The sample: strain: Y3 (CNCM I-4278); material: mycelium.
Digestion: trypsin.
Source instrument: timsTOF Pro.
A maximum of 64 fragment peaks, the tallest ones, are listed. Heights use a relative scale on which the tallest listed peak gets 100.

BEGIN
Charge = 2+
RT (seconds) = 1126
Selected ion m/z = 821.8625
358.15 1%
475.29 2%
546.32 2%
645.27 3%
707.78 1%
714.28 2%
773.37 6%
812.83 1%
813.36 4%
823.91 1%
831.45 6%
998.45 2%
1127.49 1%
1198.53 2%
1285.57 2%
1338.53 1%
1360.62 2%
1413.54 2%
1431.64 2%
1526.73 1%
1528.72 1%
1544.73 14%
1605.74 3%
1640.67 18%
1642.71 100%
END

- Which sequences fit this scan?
  IEDSAES(ph)PTSAGLSAK
Reliability: confident

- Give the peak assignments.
  358.15,b3
475.29,y5
546.32,y6
645.27,b6
714.28,b7-H3PO4
831.45,y9
998.45,y10
1127.49,y11
1198.53,y12
1285.57,y13
1338.53,b13
1431.64,y15-H3PO4
1642.71,precursor

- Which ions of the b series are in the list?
  b3, b6 and b13.

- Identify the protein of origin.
  Extragenic suppressor of kinetochore protein 1 (PDIGIT_LOCUS3482, A0A9W4XJ64), residues 545 to 560.

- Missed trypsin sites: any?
  None present.